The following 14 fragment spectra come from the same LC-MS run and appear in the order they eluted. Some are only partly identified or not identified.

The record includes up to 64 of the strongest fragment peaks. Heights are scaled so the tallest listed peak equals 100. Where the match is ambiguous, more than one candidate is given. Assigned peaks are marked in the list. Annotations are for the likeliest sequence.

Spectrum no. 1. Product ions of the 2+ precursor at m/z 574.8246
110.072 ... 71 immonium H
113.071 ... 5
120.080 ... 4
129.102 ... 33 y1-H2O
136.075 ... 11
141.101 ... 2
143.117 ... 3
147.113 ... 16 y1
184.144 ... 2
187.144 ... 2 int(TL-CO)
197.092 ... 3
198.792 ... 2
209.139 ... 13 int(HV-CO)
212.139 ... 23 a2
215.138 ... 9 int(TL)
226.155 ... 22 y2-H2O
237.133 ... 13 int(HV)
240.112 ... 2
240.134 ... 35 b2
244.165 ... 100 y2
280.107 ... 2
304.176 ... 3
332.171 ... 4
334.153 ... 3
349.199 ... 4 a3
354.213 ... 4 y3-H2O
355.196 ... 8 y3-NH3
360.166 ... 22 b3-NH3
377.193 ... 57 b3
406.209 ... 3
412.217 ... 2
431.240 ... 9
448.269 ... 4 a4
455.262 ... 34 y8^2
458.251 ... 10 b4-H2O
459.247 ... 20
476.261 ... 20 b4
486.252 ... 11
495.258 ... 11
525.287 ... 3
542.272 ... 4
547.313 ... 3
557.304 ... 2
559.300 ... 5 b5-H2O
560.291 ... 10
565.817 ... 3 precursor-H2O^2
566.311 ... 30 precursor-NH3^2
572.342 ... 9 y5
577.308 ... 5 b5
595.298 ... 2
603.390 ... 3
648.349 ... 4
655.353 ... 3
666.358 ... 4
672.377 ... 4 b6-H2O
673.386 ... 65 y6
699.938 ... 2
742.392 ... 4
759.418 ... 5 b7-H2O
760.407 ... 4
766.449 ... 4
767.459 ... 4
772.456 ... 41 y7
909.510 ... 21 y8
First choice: (+26.02)-VNHVTLSQPK
Estimated probability: 0.85

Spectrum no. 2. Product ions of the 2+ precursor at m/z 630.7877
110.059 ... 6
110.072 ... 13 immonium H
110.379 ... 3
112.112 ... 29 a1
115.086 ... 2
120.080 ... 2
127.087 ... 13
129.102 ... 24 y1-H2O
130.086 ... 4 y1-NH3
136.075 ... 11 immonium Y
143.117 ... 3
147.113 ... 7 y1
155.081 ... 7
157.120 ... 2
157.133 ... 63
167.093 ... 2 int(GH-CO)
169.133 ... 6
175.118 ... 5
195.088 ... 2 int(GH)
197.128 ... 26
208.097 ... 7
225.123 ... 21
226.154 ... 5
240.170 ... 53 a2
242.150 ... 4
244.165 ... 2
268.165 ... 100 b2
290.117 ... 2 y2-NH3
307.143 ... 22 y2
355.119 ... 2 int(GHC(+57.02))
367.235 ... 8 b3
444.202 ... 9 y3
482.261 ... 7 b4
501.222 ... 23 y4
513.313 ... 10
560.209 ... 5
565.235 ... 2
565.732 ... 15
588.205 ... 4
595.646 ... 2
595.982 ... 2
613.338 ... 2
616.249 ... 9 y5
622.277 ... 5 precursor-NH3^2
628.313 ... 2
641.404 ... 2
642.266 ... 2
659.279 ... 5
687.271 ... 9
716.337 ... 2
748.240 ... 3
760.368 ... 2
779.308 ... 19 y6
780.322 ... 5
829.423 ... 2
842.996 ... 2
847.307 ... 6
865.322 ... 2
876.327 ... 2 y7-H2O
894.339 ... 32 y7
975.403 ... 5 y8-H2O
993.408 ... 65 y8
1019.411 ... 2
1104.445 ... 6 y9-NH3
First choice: (+26.02)-IQVDYDGHC(+57.02)K
Estimated probability: 0.90

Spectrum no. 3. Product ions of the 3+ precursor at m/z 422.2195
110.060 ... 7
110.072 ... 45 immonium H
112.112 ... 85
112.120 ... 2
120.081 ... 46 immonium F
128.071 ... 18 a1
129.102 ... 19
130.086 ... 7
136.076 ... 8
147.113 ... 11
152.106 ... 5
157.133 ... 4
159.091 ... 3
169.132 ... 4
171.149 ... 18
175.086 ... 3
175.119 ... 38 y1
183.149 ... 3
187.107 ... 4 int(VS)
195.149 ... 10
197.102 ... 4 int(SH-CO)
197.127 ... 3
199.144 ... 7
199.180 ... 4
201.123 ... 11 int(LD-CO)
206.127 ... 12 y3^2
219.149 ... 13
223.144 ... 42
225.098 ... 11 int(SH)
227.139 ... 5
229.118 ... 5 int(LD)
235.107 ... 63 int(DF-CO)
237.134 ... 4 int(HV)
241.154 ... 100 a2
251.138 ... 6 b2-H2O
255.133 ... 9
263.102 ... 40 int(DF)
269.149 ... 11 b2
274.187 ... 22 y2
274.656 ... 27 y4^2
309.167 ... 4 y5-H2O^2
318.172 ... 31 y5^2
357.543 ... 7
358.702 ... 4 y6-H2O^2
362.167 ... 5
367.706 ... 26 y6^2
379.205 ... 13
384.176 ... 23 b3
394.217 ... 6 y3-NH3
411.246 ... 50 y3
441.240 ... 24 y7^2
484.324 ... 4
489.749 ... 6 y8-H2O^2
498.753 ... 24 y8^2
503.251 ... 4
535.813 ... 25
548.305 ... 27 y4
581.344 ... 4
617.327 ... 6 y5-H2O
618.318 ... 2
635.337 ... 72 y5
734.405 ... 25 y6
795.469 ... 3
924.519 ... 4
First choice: (+26.02)-ELDFVSHHVR
Estimated probability: 0.85

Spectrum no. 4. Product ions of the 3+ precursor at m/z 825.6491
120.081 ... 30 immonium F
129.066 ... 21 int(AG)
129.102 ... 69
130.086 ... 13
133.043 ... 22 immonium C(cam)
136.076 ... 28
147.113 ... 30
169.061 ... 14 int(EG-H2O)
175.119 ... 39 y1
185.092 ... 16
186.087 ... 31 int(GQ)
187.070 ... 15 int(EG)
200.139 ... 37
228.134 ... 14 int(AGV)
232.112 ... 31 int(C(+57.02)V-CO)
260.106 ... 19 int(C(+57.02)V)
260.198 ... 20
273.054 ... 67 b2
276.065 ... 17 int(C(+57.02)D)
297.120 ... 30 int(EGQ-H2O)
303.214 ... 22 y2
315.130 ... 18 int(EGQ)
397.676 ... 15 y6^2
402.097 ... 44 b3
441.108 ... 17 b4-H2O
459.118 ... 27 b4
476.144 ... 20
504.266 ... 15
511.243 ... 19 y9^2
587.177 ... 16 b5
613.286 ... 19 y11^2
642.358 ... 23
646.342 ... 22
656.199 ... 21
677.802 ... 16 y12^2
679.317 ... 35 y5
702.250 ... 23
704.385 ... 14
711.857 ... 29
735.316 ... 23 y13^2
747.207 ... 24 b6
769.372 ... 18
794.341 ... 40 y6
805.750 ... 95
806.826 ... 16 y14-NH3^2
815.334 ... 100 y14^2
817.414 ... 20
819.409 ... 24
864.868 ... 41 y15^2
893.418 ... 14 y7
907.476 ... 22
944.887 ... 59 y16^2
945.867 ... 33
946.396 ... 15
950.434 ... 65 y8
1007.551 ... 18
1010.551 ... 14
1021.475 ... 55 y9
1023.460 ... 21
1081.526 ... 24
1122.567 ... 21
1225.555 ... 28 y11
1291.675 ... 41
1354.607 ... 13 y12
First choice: C(+39.99)EEGQC(+57.02)VC(+57.02)DEGFAGVDC(+57.02)SEKR
Estimated probability: 0.75

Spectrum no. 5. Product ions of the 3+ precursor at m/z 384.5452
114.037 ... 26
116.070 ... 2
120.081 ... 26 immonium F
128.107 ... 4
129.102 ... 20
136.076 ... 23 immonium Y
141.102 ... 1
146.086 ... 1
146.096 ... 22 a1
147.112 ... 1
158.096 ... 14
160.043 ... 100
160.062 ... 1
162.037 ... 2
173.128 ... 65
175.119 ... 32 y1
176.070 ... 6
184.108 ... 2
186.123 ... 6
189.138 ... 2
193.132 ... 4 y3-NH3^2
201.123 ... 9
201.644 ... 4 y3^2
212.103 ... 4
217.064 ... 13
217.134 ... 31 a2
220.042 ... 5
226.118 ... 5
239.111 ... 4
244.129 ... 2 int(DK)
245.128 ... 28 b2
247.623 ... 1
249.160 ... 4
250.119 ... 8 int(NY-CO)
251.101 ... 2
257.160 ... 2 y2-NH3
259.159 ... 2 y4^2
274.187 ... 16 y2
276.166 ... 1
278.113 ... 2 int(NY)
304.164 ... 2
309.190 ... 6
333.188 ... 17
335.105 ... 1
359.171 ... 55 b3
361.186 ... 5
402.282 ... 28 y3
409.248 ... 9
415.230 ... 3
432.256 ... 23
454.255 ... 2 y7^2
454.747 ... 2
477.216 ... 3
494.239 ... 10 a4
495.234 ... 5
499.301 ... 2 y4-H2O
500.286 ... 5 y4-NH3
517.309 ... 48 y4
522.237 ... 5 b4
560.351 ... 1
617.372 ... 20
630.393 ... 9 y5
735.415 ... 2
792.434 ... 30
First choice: (+26.02)-FANYIDKVR
Estimated probability: 0.90

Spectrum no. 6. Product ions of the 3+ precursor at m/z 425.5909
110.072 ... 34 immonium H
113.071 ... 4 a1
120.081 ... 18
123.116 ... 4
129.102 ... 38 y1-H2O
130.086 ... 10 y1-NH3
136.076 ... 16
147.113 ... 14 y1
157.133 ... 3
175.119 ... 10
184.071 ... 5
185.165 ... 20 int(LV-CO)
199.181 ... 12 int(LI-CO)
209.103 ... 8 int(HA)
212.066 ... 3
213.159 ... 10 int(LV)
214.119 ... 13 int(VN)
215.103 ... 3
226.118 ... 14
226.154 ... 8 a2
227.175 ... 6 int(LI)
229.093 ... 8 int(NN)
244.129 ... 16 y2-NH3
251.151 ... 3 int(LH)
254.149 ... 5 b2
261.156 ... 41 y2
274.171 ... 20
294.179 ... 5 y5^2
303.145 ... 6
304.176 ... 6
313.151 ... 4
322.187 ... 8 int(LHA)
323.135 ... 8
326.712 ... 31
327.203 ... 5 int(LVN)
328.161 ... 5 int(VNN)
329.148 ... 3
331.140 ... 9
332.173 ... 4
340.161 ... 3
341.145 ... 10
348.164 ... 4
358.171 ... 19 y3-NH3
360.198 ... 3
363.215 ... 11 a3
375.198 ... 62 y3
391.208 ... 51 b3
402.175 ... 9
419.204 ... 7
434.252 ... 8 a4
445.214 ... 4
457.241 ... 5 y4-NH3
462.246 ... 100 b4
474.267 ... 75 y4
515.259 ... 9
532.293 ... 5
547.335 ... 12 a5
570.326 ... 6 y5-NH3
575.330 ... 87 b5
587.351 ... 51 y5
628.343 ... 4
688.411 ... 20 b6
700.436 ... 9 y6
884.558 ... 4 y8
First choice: (+26.02)-NLHALILVNNK
Estimated probability: 0.90

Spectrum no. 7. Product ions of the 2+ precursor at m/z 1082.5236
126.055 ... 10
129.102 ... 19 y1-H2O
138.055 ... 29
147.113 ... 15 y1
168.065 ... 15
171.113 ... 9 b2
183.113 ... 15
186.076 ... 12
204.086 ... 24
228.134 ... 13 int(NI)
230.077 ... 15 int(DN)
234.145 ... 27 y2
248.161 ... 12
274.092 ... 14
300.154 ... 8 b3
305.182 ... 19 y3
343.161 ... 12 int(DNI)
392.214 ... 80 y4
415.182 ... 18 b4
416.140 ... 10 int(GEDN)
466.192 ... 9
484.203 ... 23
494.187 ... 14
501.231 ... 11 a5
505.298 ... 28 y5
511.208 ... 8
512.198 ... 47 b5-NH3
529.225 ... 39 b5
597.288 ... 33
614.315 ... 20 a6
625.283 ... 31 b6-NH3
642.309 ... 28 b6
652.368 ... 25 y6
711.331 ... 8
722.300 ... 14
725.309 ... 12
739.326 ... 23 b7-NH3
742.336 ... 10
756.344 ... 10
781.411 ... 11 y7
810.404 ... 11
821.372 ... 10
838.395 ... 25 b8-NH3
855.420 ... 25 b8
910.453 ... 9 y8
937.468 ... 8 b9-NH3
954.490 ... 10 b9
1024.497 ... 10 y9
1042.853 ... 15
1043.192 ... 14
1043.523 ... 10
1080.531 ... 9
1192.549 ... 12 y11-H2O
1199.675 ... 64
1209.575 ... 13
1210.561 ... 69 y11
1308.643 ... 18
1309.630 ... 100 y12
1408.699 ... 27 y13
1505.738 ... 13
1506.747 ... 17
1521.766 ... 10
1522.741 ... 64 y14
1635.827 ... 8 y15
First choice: LGEDNINVVEGNEQ(+0.98)FISASK
Estimated probability: 0.98

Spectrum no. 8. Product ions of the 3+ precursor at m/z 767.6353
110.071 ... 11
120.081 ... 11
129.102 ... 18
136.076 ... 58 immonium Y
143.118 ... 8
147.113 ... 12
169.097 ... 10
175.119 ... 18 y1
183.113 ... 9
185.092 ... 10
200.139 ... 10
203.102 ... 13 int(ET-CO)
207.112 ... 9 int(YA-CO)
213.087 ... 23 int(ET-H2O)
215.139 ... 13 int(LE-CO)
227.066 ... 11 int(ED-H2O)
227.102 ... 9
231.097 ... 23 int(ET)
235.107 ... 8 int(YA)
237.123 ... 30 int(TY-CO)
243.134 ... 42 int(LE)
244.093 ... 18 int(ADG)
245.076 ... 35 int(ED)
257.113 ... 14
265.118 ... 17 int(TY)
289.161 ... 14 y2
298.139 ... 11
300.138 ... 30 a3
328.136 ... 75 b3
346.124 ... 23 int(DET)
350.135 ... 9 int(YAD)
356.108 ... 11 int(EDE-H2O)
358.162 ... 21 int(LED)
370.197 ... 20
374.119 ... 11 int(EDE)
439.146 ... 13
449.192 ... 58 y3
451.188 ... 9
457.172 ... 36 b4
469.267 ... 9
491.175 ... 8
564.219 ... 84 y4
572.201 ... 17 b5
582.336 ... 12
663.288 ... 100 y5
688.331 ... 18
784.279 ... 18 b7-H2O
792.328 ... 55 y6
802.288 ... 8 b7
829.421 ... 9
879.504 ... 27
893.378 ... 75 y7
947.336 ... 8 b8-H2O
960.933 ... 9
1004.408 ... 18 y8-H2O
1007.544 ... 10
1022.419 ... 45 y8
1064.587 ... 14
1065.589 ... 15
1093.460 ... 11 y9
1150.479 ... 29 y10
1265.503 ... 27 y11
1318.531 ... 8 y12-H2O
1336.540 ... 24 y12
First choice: C(+39.99)ALEDETYADGAETEVDC(+57.02)NR
Estimated probability: 0.70

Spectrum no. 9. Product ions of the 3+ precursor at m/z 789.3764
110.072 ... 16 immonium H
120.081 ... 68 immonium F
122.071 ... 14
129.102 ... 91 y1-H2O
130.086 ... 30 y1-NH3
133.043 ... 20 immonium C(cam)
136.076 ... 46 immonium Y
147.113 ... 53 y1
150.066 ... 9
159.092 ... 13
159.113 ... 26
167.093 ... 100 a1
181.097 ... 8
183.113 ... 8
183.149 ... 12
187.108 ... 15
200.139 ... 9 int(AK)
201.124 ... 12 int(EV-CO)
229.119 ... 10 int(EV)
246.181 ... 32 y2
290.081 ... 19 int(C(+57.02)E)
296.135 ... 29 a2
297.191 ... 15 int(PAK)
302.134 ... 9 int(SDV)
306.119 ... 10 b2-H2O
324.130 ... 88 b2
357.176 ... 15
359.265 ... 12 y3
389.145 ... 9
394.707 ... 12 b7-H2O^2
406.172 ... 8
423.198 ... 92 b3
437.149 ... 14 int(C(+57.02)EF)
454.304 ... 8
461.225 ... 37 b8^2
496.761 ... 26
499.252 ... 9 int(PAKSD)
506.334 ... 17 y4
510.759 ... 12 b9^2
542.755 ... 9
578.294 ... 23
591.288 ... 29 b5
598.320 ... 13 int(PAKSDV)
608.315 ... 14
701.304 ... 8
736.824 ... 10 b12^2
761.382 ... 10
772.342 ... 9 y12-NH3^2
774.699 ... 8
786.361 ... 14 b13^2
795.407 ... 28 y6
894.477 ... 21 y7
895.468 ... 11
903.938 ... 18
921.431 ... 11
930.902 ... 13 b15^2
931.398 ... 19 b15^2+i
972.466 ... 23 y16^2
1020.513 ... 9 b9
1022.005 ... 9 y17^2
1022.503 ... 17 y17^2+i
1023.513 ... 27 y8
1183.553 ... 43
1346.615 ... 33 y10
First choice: H(+57.02)EVPAKSDVYC(+57.02)EVC(+57.02)EFLVK
Estimated probability: 0.35
Lower-ranked matches: (+57.02)-HEVPAKSDVYC(+57.02)EVC(+57.02)EFLVK, probability 0.35
Localization is not certain.

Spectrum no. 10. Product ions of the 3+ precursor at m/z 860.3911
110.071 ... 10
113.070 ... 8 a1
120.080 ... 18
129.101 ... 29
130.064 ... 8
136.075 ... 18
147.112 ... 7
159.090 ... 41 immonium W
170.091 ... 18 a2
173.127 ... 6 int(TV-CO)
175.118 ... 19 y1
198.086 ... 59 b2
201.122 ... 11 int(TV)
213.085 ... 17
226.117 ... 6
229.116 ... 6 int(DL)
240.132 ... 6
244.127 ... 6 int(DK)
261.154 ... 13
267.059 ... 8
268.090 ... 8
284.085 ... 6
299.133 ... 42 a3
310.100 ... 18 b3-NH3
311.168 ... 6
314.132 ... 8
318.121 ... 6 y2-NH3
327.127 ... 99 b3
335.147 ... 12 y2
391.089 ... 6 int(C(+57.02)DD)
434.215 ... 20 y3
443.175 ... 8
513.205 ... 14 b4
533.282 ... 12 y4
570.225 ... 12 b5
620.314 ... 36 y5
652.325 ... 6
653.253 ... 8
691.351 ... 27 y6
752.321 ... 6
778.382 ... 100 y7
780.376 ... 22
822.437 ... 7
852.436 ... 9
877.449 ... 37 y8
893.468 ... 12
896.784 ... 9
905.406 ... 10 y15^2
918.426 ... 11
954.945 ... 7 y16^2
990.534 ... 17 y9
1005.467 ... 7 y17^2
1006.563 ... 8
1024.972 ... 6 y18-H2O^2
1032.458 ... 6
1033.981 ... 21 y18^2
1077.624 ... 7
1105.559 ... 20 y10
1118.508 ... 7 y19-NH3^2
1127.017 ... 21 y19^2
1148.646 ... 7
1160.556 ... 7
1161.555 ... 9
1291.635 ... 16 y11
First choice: (+26.02)-NGEWGTVC(+57.02)DDKWDLVSASVVC(+57.02)R
Estimated probability: 0.90

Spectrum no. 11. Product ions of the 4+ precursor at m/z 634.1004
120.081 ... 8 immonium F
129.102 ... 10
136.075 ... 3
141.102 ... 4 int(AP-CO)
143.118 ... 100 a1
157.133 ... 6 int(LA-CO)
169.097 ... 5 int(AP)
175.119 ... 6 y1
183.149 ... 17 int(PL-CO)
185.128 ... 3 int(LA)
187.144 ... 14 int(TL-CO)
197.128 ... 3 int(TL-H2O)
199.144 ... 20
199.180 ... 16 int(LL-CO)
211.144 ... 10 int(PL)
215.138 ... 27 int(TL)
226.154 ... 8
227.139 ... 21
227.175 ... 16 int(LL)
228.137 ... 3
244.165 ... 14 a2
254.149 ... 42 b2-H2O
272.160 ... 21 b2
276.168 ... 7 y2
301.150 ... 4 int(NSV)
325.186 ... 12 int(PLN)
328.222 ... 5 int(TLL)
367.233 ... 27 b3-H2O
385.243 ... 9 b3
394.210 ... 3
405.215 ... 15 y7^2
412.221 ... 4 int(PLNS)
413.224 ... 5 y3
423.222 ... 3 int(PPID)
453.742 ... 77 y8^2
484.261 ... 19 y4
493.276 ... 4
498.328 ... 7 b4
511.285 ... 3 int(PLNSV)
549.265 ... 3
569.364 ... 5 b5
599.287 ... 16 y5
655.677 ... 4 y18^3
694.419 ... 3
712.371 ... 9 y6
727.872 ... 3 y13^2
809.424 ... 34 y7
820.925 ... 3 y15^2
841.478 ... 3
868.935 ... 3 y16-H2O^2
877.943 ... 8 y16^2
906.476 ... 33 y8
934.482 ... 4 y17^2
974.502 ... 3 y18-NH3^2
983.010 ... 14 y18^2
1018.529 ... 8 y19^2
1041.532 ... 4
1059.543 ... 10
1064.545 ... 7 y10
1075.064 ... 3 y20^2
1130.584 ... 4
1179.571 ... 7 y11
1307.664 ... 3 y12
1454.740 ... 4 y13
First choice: (+57.02)-LTLLAPLNSVFKDGTPPIDAHTR
Estimated probability: 0.70

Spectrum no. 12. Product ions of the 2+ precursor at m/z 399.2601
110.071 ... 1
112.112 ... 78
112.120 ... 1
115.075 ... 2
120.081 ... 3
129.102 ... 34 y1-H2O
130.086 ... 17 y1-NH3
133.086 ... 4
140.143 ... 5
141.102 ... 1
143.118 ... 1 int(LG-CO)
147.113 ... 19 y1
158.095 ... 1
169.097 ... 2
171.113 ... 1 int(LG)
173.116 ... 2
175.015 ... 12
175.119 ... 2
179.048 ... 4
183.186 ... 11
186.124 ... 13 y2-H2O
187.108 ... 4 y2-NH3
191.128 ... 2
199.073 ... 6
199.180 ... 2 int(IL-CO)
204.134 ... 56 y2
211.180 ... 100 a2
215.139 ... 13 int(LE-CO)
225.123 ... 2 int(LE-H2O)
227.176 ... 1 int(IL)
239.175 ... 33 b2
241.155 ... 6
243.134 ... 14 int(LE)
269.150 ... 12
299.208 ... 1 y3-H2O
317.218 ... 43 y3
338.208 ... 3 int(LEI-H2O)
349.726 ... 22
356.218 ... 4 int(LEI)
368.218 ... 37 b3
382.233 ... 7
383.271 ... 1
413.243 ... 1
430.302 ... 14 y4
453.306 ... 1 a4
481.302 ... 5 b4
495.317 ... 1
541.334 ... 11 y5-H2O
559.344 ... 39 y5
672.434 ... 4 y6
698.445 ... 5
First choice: (+26.02)-VLEILGK
Estimated probability: 0.80

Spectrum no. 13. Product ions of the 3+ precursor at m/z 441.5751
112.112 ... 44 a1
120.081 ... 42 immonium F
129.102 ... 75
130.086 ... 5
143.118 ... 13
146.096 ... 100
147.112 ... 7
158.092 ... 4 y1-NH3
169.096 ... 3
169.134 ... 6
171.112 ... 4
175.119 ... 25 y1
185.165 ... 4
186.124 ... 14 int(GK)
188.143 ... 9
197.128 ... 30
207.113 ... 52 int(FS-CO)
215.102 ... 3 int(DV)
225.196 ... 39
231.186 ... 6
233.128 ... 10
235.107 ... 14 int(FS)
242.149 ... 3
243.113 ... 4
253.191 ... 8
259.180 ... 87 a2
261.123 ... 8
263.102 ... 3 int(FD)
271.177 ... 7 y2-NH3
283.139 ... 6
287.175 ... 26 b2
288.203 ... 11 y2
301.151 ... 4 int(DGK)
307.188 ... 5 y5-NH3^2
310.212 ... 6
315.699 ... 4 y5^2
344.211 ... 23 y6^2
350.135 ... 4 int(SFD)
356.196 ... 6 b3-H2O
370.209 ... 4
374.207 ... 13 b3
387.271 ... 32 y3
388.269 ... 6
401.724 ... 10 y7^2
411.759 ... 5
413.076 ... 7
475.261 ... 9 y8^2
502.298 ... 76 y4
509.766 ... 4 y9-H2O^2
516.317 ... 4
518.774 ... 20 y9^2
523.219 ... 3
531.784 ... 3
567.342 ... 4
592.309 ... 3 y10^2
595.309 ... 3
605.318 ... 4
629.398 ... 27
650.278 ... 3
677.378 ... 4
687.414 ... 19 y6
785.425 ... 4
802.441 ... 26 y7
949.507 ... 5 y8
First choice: (+26.02)-IFSFDGKDVLR
Estimated probability: 0.80

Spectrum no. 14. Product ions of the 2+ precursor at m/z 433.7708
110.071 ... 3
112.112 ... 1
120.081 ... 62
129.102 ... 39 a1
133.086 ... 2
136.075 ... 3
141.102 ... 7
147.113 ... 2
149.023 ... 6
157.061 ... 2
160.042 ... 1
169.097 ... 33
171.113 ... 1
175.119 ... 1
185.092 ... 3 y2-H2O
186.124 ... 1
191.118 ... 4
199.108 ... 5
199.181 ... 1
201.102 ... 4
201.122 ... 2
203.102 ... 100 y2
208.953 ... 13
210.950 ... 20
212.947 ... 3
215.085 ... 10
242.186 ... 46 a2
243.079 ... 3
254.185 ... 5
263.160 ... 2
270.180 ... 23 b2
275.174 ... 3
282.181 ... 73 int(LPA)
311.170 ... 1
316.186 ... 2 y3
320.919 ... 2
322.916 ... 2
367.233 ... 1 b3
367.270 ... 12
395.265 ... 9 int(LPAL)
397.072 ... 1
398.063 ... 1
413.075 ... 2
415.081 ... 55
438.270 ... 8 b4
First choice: (+57.02)-VLPALLPS
Estimated probability: 0.55

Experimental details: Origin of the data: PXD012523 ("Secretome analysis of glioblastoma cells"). The sample under study is from Homo sapiens. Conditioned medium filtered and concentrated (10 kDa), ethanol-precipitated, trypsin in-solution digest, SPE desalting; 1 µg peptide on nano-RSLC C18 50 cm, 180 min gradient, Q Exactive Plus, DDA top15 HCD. Experimental condition: strain: LN308 glioblastoma cell line; material: conditioned medium (secretome); medium: serum-free DMEM; extract: ethanol-precipitated proteins, tryptic digest. Proteins were proteolysed with trypsin. Fragmentation by HCD.